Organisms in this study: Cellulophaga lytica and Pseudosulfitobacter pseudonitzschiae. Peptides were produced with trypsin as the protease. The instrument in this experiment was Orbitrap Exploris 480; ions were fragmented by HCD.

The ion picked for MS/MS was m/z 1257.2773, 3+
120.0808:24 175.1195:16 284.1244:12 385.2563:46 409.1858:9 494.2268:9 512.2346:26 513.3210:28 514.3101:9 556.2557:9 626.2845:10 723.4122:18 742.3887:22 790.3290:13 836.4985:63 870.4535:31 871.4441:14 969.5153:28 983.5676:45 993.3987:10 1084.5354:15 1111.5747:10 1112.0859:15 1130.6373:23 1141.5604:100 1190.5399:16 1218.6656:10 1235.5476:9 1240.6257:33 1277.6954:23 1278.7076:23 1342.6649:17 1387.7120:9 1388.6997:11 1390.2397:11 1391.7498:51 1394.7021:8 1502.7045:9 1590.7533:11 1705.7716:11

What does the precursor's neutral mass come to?
That works out to 3768.810 Da: (m/z − 1.00728) × 3.

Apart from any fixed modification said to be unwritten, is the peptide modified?
No modification to report.

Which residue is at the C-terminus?
Arginine (R)

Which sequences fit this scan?
ALGRDPLIFFFNPDALDYDSDFVGDVQNDGAPIR
Certainty: 0.99

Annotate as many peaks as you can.
120.0808 (F immonium), 175.1195 (y1+), 284.1244 (int PDA), 385.2563 (y3+), 409.1858 (int FFN), 512.2346 (int PDALD), 513.3210 (y5+), 556.2557 (int FFFN), 723.4122 (b7+), 742.3887 (y7+), 836.4985 (b8+), 870.4535 (y8+), 969.5153 (y9+), 983.5676 (b9+), 1084.5354 (y10+), 1130.6373 (b10+), 1141.5604 (y11+), 1240.6257 (y12+), 1277.6954 (b11+), 1278.7076 (b11+ isotope), 1387.7120 (y13+), 1391.7498 (b12+), 1502.7045 (y14+)

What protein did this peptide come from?
TonB-dependent receptor plug (Celly_2491, F0RI27, Cellulophaga lytica), residues 276 to 309.

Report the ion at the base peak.
The annotation at m/z 1141.5604 is y11+, which stands for the last 11 residues (GDVQNDGAPIR), charge 1+.